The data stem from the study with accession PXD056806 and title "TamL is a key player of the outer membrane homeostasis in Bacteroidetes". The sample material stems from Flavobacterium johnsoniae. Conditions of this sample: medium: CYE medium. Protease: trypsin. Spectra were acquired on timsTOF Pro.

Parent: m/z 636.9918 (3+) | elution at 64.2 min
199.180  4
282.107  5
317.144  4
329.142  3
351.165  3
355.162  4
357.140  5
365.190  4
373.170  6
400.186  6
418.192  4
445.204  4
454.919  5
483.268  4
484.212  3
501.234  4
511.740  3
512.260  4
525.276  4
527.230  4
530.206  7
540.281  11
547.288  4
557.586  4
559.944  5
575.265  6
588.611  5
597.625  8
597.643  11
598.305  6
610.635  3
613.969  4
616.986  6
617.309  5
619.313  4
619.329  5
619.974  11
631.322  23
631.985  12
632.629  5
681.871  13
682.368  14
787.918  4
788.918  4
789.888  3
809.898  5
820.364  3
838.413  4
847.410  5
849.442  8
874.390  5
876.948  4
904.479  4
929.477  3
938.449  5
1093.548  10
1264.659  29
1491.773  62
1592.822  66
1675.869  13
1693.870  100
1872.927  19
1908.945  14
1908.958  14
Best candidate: TNTTEVGLEMQFLNRR
ID confidence: high
Mods: none
Formula: C80H133N25O27S
Mass error: +0.6 ppm
Matched intensity: 54%
Bonds covered: 5 of 15
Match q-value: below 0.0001
Protein: SusC-like TonB-dependent receptor (Fjoh_0403, A5FMY7)
Location: 742-757
Annotation: 317.144 (b3+), 400.186 (b4-H2O+), 418.192 (b4+), 530.206 (b5-NH3+), 547.288 (y8++), 631.322 (prec-NH3+++), 681.871 (y11++), 682.368 (y11++ isotope), 787.918 (y13-H2O++), 1093.548 (y8+), 1491.773 (y12+), 1592.822 (y13+), 1675.869 (y14-H2O+), 1693.870 (y14+), 1908.958 (prec+)